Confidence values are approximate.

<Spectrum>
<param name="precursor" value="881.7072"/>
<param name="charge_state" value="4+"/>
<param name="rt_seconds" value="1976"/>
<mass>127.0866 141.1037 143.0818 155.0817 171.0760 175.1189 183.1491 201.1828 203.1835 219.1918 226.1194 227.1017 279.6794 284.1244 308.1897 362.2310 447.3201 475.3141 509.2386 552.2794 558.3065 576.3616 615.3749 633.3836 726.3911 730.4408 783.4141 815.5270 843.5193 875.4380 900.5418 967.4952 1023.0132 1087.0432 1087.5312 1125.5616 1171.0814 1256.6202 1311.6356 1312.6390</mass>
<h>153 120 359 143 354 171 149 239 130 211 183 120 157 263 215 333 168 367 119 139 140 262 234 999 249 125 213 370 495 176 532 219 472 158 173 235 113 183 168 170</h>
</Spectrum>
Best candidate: no peptide assigned
Precursor neutral mass: 3522.800 Da

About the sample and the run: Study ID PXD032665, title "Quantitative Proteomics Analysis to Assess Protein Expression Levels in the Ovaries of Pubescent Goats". The sample was obtained from Capra hircus. Sample details: strain: Anhui white goat; material: ovary; itraq mix: prepubertal and pubertal ovaries. Protein cleavage by trypsin. These spectra were measured on Q Exactive HF.